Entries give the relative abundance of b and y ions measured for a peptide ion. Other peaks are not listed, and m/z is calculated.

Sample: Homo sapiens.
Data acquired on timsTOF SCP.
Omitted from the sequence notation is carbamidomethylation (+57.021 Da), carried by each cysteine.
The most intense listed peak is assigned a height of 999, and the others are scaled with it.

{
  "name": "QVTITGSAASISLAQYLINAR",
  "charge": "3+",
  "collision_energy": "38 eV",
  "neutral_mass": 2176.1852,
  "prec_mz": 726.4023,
  "mzs": [1261.726, 1148.642, 1061.610, 948.526, 916.473, 877.489, 829.441, 758.404, 749.430, 687.367, 600.335, 586.367, 543.314, 473.283, 360.199, 329.182, 246.156, 228.134],
  "intensities": [136, 331, 364, 195, 423, 500, 418, 60, 999, 364, 331, 440, 304, 565, 592, 852, 624, 581],
  "annotation": ["y11", "y10", "y9", "y8", "b10", "y7", "b9", "b8", "y6", "b7", "b6", "y5", "b5", "y4", "y3", "b3", "y2", "b2"]
}

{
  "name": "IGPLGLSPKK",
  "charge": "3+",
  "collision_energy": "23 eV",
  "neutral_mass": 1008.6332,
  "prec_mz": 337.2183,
  "mzs": [742.482, 629.398, 572.377, 420.271, 372.261, 371.745, 268.166],
  "intensities": [313, 677, 677, 999, 364, 635, 533],
  "annotation": ["y7", "y6", "y5", "y8++", "y3", "y7++", "b3"]
}

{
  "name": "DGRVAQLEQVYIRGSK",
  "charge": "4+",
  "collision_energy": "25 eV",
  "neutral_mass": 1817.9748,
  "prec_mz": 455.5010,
  "mzs": [1079.584, 822.483, 740.405, 723.415, 627.321, 596.838, 560.352, 540.296, 499.262, 475.775, 447.267, 428.225, 411.745, 370.706, 362.211, 314.164],
  "intensities": [118, 575, 255, 568, 581, 561, 444, 333, 509, 529, 496, 477, 999, 685, 692, 659],
  "annotation": ["y9", "y7", "b7", "y6", "b6", "y10++", "y5", "y9++", "b5", "y8++", "y4", "b4", "y7++", "b7++", "y6++", "b6++"]
}

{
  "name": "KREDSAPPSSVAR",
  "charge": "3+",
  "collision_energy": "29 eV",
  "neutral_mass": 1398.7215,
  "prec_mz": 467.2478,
  "mzs": [713.394, 687.342, 616.341, 616.305, 529.273, 528.259, 519.289, 432.257, 392.701, 357.201],
  "intensities": [278, 527, 999, 705, 333, 516, 555, 377, 721, 749],
  "annotation": ["y7", "b6", "y6", "b5", "b4", "b10++", "y5", "y4", "b7++", "y7++"]
}

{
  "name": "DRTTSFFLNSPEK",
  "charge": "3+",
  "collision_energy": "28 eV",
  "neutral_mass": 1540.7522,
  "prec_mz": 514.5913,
  "mzs": [855.400, 834.436, 708.331, 698.331, 687.367, 574.283, 561.263, 474.231, 460.240, 373.208],
  "intensities": [389, 753, 999, 895, 655, 636, 668, 506, 902, 779],
  "annotation": ["b7", "y7", "b6", "b12++", "y6", "y5", "b5", "b4", "y4", "y3"]
}

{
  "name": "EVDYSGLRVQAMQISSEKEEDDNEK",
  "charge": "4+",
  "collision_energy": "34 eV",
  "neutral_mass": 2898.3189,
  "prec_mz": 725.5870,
  "mzs": [1218.611, 1153.550, 1135.475, 1125.039, 1006.432, 990.447, 940.913, 920.447, 878.337, 876.883, 841.365, 775.844, 764.346, 749.295, 739.359, 711.815, 675.330, 655.273, 620.252, 611.757, 594.241, 574.291, 507.209, 505.225, 503.720, 390.198, 344.145, 229.118],
  "intensities": [340, 242, 366, 529, 581, 757, 790, 634, 738, 757, 614, 803, 784, 346, 999, 712, 202, 705, 549, 790, 562, 914, 699, 693, 803, 653, 705, 157],
  "annotation": ["b11", "y20++", "y9", "y19++", "y8", "y17++", "y16++", "b8", "y7", "y15++", "y14++", "y13++", "b7", "y6", "b13++", "y12++", "b12++", "y11++", "y5", "y10++", "b5", "b10++", "b4", "y4", "y8++", "y3", "b3", "b2"]
}

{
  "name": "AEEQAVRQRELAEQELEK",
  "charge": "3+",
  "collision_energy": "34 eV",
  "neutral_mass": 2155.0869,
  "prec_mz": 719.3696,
  "mzs": [1005.498, 940.977, 884.435, 819.913, 784.395, 691.363, 646.341, 599.302, 529.225, 330.130],
  "intensities": [584, 443, 443, 682, 668, 520, 422, 535, 999, 63],
  "annotation": ["b17++", "b16++", "b15++", "b14++", "b7", "b12++", "y5", "b10++", "b5", "b3"]
}

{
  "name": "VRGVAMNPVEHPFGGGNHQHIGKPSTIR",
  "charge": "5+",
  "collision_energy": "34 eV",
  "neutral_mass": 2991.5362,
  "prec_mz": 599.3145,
  "mzs": [1136.653, 1053.551, 1008.595, 992.982, 901.974, 871.536, 860.423, 853.448, 779.914, 758.452, 746.380, 728.387, 614.344, 595.809, 573.336, 568.830, 504.801, 483.304, 476.283, 436.272, 412.267, 389.251, 313.198, 287.171],
  "intensities": [131, 237, 356, 292, 775, 296, 326, 318, 525, 639, 686, 542, 703, 390, 749, 390, 495, 999, 483, 520, 279, 453, 288, 436],
  "annotation": ["y10", "b10", "y9", "b19++", "y17++", "y8", "b17++", "y16++", "y15++", "y7", "b14++", "b7", "b6", "b11++", "y5", "y10++", "y9++", "b5", "y4", "y8++", "b4", "y3", "b3", "y5++"]
}